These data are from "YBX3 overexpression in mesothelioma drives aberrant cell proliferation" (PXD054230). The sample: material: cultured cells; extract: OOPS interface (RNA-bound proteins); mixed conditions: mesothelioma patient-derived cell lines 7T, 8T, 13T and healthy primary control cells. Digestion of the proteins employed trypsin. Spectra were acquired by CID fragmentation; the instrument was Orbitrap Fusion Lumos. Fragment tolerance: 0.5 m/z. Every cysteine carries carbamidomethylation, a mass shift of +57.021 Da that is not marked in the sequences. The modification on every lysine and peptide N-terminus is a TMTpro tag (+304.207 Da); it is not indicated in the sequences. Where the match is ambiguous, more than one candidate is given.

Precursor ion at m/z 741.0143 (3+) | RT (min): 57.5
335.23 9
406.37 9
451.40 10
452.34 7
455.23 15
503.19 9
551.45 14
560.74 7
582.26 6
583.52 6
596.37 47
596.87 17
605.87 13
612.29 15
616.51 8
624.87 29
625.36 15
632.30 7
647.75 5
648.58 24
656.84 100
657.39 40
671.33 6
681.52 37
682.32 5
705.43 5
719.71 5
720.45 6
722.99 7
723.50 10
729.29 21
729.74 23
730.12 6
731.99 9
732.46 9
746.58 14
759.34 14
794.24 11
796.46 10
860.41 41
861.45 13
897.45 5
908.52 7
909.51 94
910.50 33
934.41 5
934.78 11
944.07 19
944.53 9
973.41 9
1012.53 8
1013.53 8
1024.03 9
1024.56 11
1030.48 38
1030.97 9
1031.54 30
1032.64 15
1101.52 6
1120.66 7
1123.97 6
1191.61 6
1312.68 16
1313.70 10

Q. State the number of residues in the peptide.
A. It contains 16 residues.

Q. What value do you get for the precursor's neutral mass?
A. 2220.021 Da, obtained as 3 × (m/z − 1.00728).

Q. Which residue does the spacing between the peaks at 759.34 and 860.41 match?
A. With a residue mass of 101.05, threonine (T) matches the gap of 101.07.

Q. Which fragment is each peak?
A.
- y2 +CR, 335.23
- y4 +NY, 612.29
- y5 +M[Oxidation], 759.34
- y6 +T, 860.41
- y7 +L, 973.41
- y8 +G, 1030.48
- y9 +A, 1101.52
- y9²⁺, 551.45
- y11 +PN, 1312.68
- y11²⁺, 656.84
- y15²⁺, 908.52
- b1 +T, 406.37
- b3 +PE, 632.30
- b4 +N, 746.58
- b5 +Y, 909.51
- b7 +PN, 1120.66
- b8 +A, 1191.61
- b8²⁺, 596.37
- b9²⁺ +G, 624.87
- b10²⁺ +L, 681.52
- b11²⁺ +T, 731.99
- b14²⁺ +M[Oxidation]NY, 944.07
- b15²⁺ +C, 1024.03
- y8-H2O, 1012.53
- b11-H2O²⁺, 722.99
- b12-H2O²⁺, 796.46
- y6 M+1, 861.45
- b5 M+1, 910.50
- y11 M+1, 1313.70

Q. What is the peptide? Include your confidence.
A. {"TPENYPNAGLTM[Oxidation]NYCR": "99%"}

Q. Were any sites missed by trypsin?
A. There are none.

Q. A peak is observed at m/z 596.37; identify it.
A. The identity of the m/z 596.37 peak is b8²⁺: the first 8 residues (TPENYPNA), charge 2+.